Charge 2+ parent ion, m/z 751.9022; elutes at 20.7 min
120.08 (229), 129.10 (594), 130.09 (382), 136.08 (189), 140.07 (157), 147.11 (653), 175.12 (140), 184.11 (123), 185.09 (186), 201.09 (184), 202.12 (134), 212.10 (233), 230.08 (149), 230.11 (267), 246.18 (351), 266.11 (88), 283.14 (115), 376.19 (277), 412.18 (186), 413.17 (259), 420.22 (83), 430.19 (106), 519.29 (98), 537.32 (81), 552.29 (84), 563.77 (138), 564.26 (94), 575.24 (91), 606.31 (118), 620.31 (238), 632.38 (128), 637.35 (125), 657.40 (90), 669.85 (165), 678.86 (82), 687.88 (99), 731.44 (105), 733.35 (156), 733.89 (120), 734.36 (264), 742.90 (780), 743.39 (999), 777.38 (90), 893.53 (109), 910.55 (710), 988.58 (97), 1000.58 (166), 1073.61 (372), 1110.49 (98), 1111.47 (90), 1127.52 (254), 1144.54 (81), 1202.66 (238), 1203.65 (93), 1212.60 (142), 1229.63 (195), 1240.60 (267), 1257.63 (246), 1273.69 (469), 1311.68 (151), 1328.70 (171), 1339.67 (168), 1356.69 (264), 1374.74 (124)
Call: QTAEYPRPNSLVK, confident, 99%
PTMs: none; Mass error: +0.6 ppm; Intensity explained: 74%; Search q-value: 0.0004
Explained peaks:
120.08 229 unassigned
129.10 594 y1-H2O
130.09 382 y1-NH3
136.08 189 imm. Y
140.07 157 unassigned
147.11 653 y1
175.12 140 unassigned
184.11 123 unassigned
185.09 186 unassigned
201.09 184 internal AE
202.12 134 a2
212.10 233 b2-H2O
230.08 149 unassigned
230.11 267 b2
246.18 351 y2
266.11 88 unassigned
283.14 115 b3-H2O
376.19 277 unassigned
412.18 186 b4-H2O
413.17 259 b4-NH3
420.22 83 unassigned
430.19 106 unassigned
519.29 98 unassigned
537.32 81 unassigned
552.29 84 internal PRPNS
563.77 138 b10-H2O++
564.26 94 b10-NH3++
575.24 91 b5-H2O
606.31 118 unassigned
620.31 238 b11-H2O++
632.38 128 unassigned
637.35 125 y11++
657.40 90 y6
669.85 165 b12-H2O++
678.86 82 unassigned
687.88 99 y12++
731.44 105 unassigned
733.35 156 unassigned
733.89 120 unassigned
734.36 264 unassigned
742.90 780 p-H2O++
743.39 999 p-NH3++
777.38 90 unassigned
893.53 109 y8-NH3
910.55 710 y8
988.58 97 unassigned
1000.58 166 unassigned
1073.61 372 y9
1110.49 98 unassigned
1111.47 90 unassigned
1127.52 254 b10-NH3
1144.54 81 b10
1202.66 238 y10
1203.65 93 unassigned
1212.60 142 unassigned
1229.63 195 a11
1240.60 267 b11-NH3
1257.63 246 b11
1273.69 469 y11
1311.68 151 unassigned
1328.70 171 a12
1339.67 168 b12-NH3
1356.69 264 b12
1374.74 124 y12

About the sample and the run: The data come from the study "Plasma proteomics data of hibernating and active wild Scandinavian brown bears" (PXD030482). Taxonomy: Ursus arctos arctos. Plasma proteomics of wild subadult Scandinavian brown bears sampled during hibernation (winter) and in the active state (summer). Paired winter and summer samples from the same bears allow identification of proteins linked to hibernation physiology. Sample details: material: blood plasma (EDTA); extract: 50K MWCO filter permeate. Cleaved with trypsin. Instrument: Q Exactive HF (fragmentation by HCD).